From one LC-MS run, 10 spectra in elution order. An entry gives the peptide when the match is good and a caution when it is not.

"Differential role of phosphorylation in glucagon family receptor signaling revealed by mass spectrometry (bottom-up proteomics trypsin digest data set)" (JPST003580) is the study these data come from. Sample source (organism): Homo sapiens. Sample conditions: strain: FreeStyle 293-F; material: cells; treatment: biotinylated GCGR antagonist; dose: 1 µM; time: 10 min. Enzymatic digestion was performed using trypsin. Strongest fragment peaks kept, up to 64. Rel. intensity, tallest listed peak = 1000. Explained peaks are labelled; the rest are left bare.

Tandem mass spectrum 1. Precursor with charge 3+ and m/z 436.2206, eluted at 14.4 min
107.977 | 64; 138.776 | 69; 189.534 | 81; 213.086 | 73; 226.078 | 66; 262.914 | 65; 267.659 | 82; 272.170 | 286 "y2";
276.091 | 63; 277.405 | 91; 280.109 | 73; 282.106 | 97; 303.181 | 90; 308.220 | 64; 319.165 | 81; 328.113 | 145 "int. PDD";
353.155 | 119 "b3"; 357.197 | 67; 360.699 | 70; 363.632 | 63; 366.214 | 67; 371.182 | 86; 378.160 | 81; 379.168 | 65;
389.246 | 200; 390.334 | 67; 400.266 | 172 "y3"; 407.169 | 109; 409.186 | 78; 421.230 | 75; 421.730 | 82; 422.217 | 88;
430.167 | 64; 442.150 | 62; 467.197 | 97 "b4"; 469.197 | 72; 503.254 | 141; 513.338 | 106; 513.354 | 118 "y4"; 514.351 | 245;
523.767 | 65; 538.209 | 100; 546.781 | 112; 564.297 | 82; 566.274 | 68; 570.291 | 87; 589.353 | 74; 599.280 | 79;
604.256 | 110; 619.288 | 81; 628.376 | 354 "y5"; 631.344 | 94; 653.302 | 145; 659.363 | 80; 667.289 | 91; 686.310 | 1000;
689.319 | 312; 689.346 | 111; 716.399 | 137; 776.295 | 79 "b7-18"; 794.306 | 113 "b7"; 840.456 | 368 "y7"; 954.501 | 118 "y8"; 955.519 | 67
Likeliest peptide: (cam)-SAHNPDDIKPR
Probability correct: 0.55
Competing matches: SAH(cam)NPDDIKPR, 0.15
The site of the modification is ambiguous.

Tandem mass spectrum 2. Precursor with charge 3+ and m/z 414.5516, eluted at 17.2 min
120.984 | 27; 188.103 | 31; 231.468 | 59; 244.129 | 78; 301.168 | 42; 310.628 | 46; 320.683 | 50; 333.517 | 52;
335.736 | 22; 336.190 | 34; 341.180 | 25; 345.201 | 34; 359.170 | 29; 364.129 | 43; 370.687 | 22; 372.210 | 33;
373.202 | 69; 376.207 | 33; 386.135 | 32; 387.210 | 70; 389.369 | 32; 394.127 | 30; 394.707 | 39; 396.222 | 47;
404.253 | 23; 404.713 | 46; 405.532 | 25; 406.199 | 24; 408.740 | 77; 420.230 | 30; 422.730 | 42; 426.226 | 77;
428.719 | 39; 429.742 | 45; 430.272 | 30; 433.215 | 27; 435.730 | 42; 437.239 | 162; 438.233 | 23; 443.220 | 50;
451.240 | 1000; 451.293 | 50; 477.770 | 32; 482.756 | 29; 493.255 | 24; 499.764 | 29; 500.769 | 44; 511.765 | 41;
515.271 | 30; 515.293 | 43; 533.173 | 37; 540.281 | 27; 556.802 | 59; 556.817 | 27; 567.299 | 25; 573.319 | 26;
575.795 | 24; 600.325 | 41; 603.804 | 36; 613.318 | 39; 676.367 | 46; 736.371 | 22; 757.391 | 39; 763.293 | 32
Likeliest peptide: none found

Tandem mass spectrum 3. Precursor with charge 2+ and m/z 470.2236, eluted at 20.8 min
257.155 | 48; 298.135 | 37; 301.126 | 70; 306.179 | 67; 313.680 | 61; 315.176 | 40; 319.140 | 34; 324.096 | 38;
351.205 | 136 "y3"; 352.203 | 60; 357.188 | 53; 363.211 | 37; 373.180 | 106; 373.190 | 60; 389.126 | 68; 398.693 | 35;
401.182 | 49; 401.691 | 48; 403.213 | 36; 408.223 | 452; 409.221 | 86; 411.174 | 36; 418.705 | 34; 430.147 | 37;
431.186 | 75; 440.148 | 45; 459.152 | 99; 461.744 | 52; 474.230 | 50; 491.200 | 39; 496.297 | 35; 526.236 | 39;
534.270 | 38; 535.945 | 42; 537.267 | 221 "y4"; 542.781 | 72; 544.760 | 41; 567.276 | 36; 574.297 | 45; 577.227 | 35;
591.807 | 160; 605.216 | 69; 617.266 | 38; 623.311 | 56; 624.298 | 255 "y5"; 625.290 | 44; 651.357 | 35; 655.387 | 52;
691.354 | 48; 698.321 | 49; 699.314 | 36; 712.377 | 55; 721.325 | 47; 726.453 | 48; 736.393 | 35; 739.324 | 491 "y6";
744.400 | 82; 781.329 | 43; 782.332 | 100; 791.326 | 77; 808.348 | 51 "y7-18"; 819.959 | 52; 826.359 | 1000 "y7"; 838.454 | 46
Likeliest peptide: ISDSE(cam)GFK
Probability correct: 0.60
Competing matches: ISDSEGFK(cam), 0.10
The site of the modification is ambiguous.

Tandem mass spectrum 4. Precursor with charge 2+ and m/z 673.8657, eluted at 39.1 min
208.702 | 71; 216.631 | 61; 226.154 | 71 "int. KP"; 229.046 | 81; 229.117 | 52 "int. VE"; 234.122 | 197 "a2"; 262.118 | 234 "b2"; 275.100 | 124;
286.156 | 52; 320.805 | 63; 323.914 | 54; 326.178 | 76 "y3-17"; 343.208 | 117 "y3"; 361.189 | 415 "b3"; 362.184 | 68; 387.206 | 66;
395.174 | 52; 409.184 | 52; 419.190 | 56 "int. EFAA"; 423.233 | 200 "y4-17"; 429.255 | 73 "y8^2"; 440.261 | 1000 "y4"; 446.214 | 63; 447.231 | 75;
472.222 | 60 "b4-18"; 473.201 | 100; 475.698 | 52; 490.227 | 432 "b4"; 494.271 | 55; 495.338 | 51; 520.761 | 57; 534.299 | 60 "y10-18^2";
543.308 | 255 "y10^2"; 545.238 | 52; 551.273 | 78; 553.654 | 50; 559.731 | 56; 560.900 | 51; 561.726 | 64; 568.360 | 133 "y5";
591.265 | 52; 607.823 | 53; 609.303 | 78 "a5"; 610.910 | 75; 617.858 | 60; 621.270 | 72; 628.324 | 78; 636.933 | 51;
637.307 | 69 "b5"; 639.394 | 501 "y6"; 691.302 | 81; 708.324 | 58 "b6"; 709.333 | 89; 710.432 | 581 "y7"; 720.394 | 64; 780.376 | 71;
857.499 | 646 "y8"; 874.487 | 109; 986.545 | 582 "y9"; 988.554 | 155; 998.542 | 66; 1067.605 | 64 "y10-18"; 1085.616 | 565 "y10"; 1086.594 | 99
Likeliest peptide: (cam)-GFVEFAAKPPAR
Probability correct: 0.70
Competing matches: none found

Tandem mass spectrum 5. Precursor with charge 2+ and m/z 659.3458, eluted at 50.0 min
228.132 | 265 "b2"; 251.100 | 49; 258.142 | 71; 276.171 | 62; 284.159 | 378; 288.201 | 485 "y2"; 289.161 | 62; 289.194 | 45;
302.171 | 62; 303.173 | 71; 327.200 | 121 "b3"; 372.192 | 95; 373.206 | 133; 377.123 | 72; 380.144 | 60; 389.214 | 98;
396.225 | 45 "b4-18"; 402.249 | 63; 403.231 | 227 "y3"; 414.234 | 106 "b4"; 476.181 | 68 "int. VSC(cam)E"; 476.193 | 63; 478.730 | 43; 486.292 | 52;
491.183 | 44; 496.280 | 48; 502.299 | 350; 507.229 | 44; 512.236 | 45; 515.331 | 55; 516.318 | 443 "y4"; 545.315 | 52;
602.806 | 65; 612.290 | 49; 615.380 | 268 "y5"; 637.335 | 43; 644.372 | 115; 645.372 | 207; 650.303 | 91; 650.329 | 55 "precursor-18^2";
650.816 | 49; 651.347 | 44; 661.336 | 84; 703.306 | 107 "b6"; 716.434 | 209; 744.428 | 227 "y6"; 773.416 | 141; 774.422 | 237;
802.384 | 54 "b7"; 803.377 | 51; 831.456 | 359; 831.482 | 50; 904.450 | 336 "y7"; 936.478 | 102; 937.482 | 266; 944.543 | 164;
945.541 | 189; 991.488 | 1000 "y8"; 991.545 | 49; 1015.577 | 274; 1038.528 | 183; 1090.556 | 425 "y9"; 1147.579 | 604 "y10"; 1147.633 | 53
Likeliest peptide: (cam)-LGVSC(cam)EVIDLR
Probability correct: 0.70
Competing matches: none found

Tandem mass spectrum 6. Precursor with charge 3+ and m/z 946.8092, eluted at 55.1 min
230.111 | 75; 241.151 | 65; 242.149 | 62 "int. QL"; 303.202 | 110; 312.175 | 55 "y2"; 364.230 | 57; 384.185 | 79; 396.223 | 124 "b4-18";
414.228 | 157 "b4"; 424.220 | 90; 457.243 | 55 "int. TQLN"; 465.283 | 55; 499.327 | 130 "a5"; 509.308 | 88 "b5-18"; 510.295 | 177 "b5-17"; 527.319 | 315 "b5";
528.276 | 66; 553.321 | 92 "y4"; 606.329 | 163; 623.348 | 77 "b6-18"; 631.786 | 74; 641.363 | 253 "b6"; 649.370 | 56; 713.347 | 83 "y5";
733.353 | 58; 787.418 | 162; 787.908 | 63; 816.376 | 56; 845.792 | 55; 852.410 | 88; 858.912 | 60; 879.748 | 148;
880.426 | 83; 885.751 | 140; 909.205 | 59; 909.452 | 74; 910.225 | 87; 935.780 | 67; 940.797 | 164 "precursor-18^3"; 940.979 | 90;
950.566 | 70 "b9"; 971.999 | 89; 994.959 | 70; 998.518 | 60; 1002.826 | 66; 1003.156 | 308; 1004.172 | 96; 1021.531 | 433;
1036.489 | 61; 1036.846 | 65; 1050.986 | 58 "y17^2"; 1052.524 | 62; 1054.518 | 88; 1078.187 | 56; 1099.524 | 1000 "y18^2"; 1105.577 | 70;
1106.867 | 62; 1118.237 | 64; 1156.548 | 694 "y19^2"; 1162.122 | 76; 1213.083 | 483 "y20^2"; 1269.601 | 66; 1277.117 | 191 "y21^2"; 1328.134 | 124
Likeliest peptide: LATQLNPLVEEEQLSSNC(cam)VC(cam)QIHR
Probability correct: 0.90
Competing matches: none found
Calculated monoisotopic mass: 2837.3800 Da
Mass error: +9.1 ppm
Bond coverage: 9 of 23
Peptide ends: one end was not made by the enzyme
Order taken from the database: L1-T3, L8-V9, E10-V19, Q21-I22, H23-R24

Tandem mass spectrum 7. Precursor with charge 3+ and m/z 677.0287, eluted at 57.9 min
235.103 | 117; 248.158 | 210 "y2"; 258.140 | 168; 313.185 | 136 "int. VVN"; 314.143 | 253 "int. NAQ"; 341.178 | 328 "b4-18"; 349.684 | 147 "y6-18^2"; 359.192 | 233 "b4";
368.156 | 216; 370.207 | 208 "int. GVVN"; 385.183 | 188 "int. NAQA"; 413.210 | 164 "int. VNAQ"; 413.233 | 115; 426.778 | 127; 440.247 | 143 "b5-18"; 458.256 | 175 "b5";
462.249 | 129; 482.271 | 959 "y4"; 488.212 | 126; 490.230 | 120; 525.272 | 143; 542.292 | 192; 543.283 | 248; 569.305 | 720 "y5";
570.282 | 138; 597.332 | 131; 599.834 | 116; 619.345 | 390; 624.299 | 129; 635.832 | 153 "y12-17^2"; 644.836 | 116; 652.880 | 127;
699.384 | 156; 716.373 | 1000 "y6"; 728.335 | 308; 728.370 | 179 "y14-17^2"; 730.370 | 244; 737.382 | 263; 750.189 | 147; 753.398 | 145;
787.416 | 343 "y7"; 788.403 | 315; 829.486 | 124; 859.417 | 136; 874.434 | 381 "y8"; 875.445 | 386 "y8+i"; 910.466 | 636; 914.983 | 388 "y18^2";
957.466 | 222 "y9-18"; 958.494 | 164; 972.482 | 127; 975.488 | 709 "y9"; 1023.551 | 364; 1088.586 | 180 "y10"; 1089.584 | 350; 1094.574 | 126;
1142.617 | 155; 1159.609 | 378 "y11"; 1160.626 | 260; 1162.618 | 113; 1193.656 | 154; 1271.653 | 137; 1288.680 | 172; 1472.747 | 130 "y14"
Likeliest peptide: SLTGVVNAQALTSAFSPHTK
Probability correct: 0.99
Competing matches: none found
Calculated monoisotopic mass: 2028.0640 Da
Mass error: +0.1 ppm
Bond coverage: 13 of 19
Order taken from the database: S1-L2, T3-G4, N7-Q9, P17-H18, T19-K20

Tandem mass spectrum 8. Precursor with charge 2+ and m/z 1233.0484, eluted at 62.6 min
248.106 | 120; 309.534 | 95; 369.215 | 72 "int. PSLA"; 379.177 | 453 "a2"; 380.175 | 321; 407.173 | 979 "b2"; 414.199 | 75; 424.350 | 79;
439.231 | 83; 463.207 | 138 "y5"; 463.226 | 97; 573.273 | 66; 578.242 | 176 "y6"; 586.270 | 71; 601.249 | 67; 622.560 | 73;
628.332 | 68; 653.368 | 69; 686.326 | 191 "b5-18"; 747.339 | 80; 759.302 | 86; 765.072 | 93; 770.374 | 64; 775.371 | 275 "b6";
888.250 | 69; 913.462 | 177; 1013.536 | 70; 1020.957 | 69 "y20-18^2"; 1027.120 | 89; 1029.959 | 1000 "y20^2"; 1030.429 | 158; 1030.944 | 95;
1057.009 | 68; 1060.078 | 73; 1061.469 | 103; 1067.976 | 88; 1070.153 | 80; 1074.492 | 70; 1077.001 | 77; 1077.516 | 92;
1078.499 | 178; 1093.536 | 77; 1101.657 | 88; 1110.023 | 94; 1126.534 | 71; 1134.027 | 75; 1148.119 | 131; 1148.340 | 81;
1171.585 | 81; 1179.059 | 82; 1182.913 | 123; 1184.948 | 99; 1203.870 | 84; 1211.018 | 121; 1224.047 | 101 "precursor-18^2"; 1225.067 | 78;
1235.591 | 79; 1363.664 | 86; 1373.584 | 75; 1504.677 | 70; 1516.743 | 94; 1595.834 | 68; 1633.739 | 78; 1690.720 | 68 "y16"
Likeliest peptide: (cam)-YWPSLAGEDTYTEAFVDSGGDK
Probability correct: 0.40
Competing matches: none found

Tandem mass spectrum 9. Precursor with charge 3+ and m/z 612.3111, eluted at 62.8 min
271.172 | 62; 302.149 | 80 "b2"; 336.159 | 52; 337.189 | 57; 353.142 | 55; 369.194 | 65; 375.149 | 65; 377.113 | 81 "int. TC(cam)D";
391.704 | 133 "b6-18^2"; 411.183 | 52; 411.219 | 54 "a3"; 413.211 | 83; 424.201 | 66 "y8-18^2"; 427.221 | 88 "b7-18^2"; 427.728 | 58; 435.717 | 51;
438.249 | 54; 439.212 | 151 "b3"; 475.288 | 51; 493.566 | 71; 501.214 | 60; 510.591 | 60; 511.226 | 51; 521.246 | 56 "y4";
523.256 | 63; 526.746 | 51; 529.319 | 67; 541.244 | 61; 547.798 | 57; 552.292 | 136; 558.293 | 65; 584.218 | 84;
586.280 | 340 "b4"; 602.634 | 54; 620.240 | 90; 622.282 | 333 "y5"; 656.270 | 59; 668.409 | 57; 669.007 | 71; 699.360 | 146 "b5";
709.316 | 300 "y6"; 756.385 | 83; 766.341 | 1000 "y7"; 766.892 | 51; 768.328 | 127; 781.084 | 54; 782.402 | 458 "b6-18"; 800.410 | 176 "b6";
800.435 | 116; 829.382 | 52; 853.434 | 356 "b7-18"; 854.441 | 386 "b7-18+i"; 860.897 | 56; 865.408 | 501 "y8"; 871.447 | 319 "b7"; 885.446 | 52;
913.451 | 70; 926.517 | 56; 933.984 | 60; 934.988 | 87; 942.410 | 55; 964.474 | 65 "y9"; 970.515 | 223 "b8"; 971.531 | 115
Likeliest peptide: (cam)-MLHFLTAVVGSTC(cam)DVK
Probability correct: 0.55
Competing matches: MLH(cam)FLTAVVGSTC(cam)DVK, 0.10
The site of the modification is ambiguous.

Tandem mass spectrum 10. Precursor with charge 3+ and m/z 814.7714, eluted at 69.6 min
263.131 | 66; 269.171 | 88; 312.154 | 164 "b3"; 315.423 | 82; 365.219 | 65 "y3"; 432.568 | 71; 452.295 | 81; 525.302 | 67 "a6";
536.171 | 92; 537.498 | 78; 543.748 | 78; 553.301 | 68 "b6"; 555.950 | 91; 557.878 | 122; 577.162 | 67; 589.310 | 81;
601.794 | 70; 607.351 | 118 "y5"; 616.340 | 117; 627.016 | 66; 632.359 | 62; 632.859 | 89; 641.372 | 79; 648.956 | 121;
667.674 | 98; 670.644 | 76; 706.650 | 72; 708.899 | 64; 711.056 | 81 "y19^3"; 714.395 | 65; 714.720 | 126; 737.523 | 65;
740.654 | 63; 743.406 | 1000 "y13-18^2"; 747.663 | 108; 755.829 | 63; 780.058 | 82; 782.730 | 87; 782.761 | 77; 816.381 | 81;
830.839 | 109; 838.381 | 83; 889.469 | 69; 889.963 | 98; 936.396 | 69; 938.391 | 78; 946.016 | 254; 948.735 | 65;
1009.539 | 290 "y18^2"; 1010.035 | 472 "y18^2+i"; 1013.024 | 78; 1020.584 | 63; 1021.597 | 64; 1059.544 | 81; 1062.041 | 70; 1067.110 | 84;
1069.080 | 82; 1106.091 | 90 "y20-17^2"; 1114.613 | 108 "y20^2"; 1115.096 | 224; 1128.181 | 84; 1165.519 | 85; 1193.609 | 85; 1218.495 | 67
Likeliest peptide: DVPIGAIIC(cam)ITVGKPED(cam)IEAFK
Probability correct: 0.15
Competing matches: DVPIGAIIC(cam)ITVGKPE(cam)DIEAFK, 0.15; DVPIGAIIC(cam)ITVGK(cam)PEDIEAFK, 0.05
The site of the modification is ambiguous.